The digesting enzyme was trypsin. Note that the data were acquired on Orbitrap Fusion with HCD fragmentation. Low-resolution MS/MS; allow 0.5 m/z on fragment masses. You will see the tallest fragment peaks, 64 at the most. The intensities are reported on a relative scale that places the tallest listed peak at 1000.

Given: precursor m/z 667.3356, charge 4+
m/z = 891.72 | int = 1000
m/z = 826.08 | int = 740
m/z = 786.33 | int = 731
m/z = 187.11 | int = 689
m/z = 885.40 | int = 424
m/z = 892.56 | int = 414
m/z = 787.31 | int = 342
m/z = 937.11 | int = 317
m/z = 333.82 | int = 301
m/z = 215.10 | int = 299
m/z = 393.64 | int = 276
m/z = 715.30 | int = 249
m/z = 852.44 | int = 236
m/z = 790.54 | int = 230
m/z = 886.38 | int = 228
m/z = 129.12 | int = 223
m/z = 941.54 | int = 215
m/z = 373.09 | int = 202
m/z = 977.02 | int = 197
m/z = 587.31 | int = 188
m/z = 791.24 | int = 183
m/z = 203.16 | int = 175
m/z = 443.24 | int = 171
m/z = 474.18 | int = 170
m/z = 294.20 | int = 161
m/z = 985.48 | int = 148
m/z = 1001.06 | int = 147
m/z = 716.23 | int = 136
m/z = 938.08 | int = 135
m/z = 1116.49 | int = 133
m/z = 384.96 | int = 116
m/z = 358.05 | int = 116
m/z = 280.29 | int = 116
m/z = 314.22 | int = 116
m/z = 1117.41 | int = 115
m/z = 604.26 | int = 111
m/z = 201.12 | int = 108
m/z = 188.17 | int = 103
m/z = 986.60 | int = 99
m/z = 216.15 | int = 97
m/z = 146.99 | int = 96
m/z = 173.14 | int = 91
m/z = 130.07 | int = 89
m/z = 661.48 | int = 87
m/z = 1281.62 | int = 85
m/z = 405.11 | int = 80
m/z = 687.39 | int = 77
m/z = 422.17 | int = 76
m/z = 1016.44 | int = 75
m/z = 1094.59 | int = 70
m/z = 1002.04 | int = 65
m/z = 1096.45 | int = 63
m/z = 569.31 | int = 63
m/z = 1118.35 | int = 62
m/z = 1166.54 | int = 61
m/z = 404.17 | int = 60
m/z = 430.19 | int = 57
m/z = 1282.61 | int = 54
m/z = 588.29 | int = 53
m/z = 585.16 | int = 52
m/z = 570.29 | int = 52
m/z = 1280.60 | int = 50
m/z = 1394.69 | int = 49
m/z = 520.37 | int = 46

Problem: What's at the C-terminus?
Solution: That is lysine (K).

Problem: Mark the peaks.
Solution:
m/z 891.72: y(16)++
m/z 826.08: y(15)++
m/z 786.33: b(7)
m/z 885.40: b(8)
m/z 787.31: b(7) isotope
m/z 937.11: b(18)++
m/z 333.82: y(5)++
m/z 393.64: b(7)++
m/z 715.30: b(6)
m/z 790.54: y(14)++
m/z 886.38: b(8) isotope
m/z 129.12: y(1)-H2O
m/z 587.31: b(5)
m/z 443.24: b(8)++
m/z 474.18: b(4)
m/z 294.20: y(2)
m/z 1001.06: b(19)++
m/z 716.23: b(6) isotope
m/z 358.05: b(6)++
m/z 146.99: y(1)
m/z 1281.62: y(23)-NH3++ or y(23)-H2O++
m/z 405.11: y(3)-NH3
m/z 687.39: a(6)
m/z 422.17: y(3)
m/z 1016.44: b(9)
m/z 404.17: y(3)-H2O
m/z 588.29: b(5) isotope

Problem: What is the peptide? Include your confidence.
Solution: SRDDLQAVMAMVRGGDLGQPFQFK (firm, 99%)

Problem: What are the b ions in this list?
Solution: b4, b5, b6, b7, b8, b9, b18 and b19.

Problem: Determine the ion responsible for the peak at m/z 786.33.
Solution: Peak m/z 786.33 -> b(7): the first 7 residues (SRDDLQA), charge 1+.